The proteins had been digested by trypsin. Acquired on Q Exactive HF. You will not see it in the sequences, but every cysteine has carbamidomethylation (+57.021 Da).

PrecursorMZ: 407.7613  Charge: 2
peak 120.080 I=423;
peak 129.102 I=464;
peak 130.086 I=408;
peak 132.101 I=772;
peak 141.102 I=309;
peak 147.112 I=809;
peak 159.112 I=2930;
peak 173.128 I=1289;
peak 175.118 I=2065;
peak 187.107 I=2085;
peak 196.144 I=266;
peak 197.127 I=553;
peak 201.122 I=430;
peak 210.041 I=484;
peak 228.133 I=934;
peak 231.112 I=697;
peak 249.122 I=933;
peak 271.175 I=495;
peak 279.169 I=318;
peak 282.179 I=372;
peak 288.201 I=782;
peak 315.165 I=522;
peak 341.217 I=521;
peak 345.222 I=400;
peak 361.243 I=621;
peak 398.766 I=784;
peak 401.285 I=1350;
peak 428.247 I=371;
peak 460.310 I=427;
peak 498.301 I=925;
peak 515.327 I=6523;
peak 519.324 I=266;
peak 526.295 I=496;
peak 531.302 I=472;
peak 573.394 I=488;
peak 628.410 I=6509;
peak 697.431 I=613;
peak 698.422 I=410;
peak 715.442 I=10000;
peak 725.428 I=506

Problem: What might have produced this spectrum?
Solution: VSINLIR
P(correct): 99%

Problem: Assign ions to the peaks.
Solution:
715.442  y6
515.327  y4
628.410  y5
159.112  a2
187.107  b2
175.118  y1
401.285  y3
173.128  internal-SI-CO
228.133  internal-IN
498.301  y4-NH3
288.201  y2
697.431  y6-H2O
315.165  internal-SIN
341.217  internal-INL
271.175  y2-NH3
201.122  internal-SI
698.422  y6-NH3
282.179  b3-H2O
428.247  internal-SINL

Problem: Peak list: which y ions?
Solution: y1, y2, y3, y4, y5 and y6.

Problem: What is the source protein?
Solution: Uncharacterized protein LOC116294985 (LOC116294985, A0A6P8I0Y9, Actinia tenebrosa), residues 745 to 751.